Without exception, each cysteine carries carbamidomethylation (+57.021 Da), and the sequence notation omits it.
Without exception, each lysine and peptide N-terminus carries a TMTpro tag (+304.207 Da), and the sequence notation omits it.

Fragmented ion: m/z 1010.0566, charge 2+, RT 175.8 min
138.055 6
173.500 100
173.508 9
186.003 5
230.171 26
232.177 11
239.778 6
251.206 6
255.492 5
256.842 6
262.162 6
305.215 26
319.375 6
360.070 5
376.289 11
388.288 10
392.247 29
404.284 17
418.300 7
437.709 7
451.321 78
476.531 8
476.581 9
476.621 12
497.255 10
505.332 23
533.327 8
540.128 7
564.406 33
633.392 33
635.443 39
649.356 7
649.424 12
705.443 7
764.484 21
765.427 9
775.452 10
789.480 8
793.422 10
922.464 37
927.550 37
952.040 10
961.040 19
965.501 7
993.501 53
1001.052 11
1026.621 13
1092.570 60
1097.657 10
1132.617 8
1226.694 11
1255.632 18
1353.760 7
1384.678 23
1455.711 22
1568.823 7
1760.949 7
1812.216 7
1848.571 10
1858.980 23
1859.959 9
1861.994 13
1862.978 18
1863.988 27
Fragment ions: y1 +K at 451.321; y2 +L at 564.406; y3 +A at 635.443; y4 +E at 764.484; y5 +Y at 927.550; y6 +V at 1026.621; y7 +A at 1097.657; y8 +E at 1226.694; b1 +S at 392.247; b2 +L at 505.332; b3 +Q at 633.392; b4 +C at 793.422; b5 +E at 922.464; b6 +A at 993.501; b7 +V at 1092.570; b8 +Y at 1255.632; b9 +E at 1384.678; b10 +A at 1455.711; a4 at 765.427; a6 at 965.501; precursor-H2O++ at 1001.052; cleaved tag at 305.215
First choice: SLQCEAVYEALK
Posterior probability: 99%
Modified residues: only the fixed ones
Theoretical neutral mass: 2018.1004 Da
Mass error: -0.8 ppm
Backbone bonds with an ion: 11 of 11
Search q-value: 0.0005
Protein match: Integrin alpha-5 (Itga5, P11688)
Protein positions: 958-969
Species: Mus musculus
Specificity: one end was not made by the enzyme
Order not shown by the fragments: none

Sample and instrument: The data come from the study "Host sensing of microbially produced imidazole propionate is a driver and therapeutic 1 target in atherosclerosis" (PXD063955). This sample is of Mus musculus origin. The digestion used trypsin. Note that the data were acquired on Orbitrap Fusion with HCD fragmentation.